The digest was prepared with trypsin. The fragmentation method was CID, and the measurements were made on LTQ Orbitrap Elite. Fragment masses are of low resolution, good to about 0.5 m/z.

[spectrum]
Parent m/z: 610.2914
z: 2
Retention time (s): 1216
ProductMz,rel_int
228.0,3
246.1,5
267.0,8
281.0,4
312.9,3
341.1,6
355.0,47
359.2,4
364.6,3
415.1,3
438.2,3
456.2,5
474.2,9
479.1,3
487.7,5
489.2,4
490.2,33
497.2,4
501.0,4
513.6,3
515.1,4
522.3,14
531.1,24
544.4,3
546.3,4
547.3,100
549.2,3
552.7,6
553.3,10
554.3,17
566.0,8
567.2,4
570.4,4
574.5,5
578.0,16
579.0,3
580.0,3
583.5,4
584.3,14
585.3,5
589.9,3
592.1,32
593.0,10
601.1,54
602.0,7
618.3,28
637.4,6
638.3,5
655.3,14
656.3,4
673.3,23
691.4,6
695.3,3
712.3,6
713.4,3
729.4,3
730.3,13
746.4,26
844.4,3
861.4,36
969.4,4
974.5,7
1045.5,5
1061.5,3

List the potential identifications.
#1 ASSLDQAGPM(+15.99)AR, 0.99

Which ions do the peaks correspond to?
[(359.2, "b(4)"), (456.2, "b(5)-H2O"), (474.2, "b(5)"), (490.2, "y(4)"), (522.3, "y(10)-H2O²⁺"), (547.3, "y(5)"), (584.3, "b(6)-H2O"), (601.1, "parent-H2O²⁺"), (618.3, "y(6)"), (655.3, "b(7)-H2O"), (673.3, "b(7)"), (712.3, "b(8)-H2O"), (729.4, "y(7)-NH3"), (730.3, "b(8)"), (746.4, "y(7)"), (844.4, "y(8)-NH3"), (861.4, "y(8)"), (1045.5, "b(11)"), (1061.5, "y(10)")]

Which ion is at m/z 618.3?
That peak, m/z 618.3, is y(6): the last 6 residues (AGPMAR), charge 1+.

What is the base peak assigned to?
m/z 547.3 represents y(5), namely the last 5 residues (GPMAR), charge 1+.

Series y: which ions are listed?
y4, y5, y6, y7, y8 and y10.